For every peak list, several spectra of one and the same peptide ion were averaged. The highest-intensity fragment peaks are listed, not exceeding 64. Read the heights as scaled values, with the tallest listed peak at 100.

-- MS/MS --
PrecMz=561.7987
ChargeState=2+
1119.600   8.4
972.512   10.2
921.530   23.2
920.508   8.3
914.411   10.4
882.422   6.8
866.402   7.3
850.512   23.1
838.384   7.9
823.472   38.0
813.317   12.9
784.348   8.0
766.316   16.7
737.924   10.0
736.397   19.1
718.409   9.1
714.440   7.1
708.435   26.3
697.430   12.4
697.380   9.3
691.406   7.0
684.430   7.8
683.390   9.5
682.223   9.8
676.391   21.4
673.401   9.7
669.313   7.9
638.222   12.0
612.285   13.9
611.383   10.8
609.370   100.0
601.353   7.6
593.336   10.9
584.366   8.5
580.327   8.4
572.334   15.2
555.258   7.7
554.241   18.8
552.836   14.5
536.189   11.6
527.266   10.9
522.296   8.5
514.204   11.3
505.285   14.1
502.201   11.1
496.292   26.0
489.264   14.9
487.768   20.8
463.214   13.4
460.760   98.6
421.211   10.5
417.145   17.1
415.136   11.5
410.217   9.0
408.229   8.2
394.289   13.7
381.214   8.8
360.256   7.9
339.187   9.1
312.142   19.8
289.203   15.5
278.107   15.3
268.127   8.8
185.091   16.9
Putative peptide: SDPDVLAHLR, 99%
Residues the ladder does not order: S1-D2, A7-R10
Peaks accounted for:
496.292,y4
609.370,y5
708.435,y6
823.472,y7
920.508,y8
460.760,y8 2+
415.136,b4
514.204,b5
408.229,y3-NH3
691.406,y6-NH3

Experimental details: Organism of origin: Zea mays. The technique used to fragment the peptides was CID.